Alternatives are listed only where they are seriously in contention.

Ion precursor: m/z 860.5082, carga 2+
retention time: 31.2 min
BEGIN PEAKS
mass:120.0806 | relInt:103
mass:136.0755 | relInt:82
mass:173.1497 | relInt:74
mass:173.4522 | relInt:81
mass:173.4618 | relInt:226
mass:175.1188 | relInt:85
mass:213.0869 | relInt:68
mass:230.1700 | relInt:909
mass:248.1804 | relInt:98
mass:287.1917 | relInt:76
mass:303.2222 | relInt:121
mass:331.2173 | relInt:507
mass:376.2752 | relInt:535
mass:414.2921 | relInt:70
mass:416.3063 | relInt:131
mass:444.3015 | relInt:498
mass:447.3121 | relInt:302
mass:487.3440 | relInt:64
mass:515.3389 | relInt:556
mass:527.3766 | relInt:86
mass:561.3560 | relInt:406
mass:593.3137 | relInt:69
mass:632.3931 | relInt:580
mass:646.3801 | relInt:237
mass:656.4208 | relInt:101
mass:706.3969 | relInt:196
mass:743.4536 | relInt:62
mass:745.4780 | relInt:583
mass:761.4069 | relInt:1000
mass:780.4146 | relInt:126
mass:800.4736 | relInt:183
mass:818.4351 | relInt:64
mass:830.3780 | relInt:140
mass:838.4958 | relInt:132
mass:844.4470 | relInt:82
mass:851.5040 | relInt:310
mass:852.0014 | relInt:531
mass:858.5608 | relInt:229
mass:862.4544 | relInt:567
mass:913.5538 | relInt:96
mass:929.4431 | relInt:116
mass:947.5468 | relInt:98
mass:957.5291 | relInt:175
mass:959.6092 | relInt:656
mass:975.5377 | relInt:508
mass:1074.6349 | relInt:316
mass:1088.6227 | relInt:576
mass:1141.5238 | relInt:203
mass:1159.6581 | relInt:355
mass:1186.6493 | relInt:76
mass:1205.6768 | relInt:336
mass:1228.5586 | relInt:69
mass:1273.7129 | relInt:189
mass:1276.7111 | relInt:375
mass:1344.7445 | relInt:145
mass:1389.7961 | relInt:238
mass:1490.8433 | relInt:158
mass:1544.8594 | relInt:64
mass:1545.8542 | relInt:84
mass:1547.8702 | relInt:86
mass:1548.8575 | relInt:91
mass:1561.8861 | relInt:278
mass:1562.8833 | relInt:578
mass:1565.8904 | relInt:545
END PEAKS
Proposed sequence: [TMT6plex]-TLAMDTILANAK[TMT6plex]
Probability: 99%
Other contenders: n/a
Elemental formula: C70[13C]8H136N16[15N]2O22S
Error: +0.7 ppm
From protein: Glucosamine-6-phosphate deaminase 2 (GNPDA2, Q8TDQ7)
Protein positions: 161-172
Neutral mass: 1719.002 Da
Residues the ladder does not order: none
Matched peaks: 761.4069 = b5, 230.1700 = whole tag, 959.6092 = y7, 745.4780 = y5, 632.3931 = y4, 1088.6227 = b8, 862.4544 = b6, 515.3389 = b3, 376.2752 = y1, 852.0014 = p-NH3^2+, 975.5377 = b7, 331.2173 = b1, 444.3015 = b2, 561.3560 = y3, 1276.7111 = y10, 1159.6581 = b9, 1205.6768 = y9, 1074.6349 = y8, 851.5040 = p-H2O^2+, 447.3121 = y2, 1389.7961 = y11, 646.3801 = b4, 858.5608 = y6, 1273.7129 = b10, 957.5291 = b7-H2O, 1344.7445 = b11, 416.3063 = a2, 303.2222 = a1, 947.5468 = a7, 844.4470 = b6-H2O, 487.3440 = a3

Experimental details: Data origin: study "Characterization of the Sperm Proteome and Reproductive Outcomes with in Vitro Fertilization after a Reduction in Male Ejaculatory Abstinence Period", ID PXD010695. Source species: Homo sapiens. Sample details: material: sperm from semen; clinical group: normal. Digestion of the proteins employed trypsin. Fragment spectra were generated by HCD and measured on Orbitrap Fusion.